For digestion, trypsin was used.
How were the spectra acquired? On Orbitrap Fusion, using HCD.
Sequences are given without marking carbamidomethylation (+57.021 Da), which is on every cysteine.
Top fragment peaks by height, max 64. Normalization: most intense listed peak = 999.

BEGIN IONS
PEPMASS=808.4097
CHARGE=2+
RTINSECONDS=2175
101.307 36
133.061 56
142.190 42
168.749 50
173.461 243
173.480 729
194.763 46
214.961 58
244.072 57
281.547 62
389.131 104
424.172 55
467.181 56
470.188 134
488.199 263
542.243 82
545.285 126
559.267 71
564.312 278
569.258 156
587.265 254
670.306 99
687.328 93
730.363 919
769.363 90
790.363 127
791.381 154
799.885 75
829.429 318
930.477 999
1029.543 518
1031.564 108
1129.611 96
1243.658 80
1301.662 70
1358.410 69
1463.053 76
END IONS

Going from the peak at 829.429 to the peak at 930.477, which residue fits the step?
Spacing 101.048 -> threonine (T), residue mass 101.048.

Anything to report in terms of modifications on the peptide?
The answer is no.

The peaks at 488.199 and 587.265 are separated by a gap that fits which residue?
Between the peaks lies a gap of 99.066, matching valine (V), for which the residue mass is 99.068.

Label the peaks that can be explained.
930.477 y8+ | 730.363 y6+ | 1029.543 y9+ | 829.429 y7+ | 488.199 b5+ | 587.265 b6+ | 569.258 b6-H2O+ | 470.188 b5-H2O+ | 545.285 y4+ | 389.131 internal SEGD | 769.363 b8-H2O+ | 1243.658 y11+ | 799.885 precursor-NH3++ | 559.267 a6+

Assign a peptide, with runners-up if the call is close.
VSEGDVVTVGQCRPL
P(correct): 99%